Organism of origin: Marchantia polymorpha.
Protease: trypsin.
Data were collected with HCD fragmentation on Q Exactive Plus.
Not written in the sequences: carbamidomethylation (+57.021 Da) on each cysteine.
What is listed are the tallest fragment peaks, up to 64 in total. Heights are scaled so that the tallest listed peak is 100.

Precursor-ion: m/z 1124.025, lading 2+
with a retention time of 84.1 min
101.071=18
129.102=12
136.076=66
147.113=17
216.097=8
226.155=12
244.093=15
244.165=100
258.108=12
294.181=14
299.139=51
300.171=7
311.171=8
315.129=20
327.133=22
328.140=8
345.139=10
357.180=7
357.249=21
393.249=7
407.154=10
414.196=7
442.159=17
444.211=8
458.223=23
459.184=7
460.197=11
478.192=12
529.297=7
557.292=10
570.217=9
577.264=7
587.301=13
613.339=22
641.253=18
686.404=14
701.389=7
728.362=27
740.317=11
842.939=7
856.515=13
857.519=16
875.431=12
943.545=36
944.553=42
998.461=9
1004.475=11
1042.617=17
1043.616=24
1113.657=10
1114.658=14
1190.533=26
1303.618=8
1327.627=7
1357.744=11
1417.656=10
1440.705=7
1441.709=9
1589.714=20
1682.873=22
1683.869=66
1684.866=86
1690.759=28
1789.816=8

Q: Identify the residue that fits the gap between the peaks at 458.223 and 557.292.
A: The spacing comes out at 99.069. That corresponds to valine (V), residue mass 99.068.

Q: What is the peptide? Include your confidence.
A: LSQEVTGDNLGEEFN[Deamidated]GYVFK [99%]

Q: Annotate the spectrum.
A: y_1 147.11, y_2 294.18, y_3 393.25, y_5 613.34, y_6 728.36, y_7 875.43, y_8 1004.48, y_10 1190.53, y_11 1303.62, y_12 1417.66, y_14 1589.71, y_15 1690.76, y_16 1789.82, b_4 458.22, b_5 557.29, y_1-H2O 129.10, b_3-H2O 311.17, a_5 529.30, internal SQE 345.14, internal QEV 357.18, internal NLGE 414.20, internal SQEV 444.21, Q immonium 101.07, Y immonium 136.08

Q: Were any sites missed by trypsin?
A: Zero.

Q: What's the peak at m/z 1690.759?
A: The identity of the m/z 1690.759 peak is y_15: the last 15 residues (TGDNLGEEFNGYVFK), charge 1+.